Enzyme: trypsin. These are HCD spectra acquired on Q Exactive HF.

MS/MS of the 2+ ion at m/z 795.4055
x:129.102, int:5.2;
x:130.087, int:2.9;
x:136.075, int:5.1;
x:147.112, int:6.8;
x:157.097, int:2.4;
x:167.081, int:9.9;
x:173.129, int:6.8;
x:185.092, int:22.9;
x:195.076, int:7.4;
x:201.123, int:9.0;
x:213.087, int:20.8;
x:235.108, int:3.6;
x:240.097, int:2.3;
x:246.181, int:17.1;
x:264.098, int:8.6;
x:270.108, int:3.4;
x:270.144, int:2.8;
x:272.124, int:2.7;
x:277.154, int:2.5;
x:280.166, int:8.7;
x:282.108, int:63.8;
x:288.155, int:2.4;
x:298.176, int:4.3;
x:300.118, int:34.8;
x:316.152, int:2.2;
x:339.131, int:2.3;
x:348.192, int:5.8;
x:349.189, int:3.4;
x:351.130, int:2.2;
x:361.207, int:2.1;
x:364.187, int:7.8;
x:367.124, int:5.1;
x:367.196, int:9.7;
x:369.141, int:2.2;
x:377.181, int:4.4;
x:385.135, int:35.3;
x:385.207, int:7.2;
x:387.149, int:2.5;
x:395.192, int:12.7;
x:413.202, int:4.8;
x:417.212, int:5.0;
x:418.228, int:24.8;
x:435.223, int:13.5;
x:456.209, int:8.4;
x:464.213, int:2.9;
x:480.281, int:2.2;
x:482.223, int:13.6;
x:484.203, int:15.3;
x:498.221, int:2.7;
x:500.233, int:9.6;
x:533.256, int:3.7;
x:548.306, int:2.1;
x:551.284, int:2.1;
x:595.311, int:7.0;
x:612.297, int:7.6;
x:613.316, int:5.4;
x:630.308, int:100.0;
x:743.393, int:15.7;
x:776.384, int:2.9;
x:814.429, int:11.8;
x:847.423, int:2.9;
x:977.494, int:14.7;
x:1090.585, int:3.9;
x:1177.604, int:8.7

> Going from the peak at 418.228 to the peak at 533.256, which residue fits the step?
Difference 115.028, in line with aspartate (D) (residue mass 115.027).

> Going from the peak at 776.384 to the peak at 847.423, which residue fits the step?
Peak-to-peak difference 71.039; matches alanine (A), residue mass 71.037.

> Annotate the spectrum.
- y1 +K, 147.112
- y2 +V, 246.181
- y3 +D, 361.207
- y4 +G, 418.228
- y5 +D, 533.256
- y6 +P, 630.308
- y7 +I, 743.393
- y8 +A, 814.429
- y9 +Y, 977.494
- y10 +L, 1090.585
- y11 +S, 1177.604
- b2 +DP, 213.087
- b3 +S, 300.118
- b4 +L, 413.202
- b5 +S, 500.233
- b6 +L, 613.316
- b7 +Y, 776.384
- b8 +A, 847.423
- y1-H2O, 129.102
- y1-NH3, 130.087
- y6-H2O, 612.297
- b2-H2O, 195.076
- b3-H2O, 282.108
- b4-H2O, 395.192
- b5-H2O, 482.223
- b6-H2O, 595.311
- a2, 185.092
- a3, 272.124
- a4, 385.207
- internal SL-CO, 173.129
- internal SL, 201.123
- internal YA, 235.108
- internal PDG, 270.108
- internal SLS-H2O, 270.144
- internal LY, 277.154
- internal PSL-H2O, 280.166
- internal SLS, 288.155
- internal PSL, 298.176
- internal LYA, 348.192
- internal SLY, 364.187
- internal PDGD, 385.135
- internal DGDV, 387.149
- internal SLYA, 435.223
- internal PDGDV, 484.203
- imm. Y, 136.075

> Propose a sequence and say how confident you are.
DPSLSLYAIPDGDVK
Certainty: confident
Close rivals: none found

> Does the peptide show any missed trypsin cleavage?
No missed cleavages.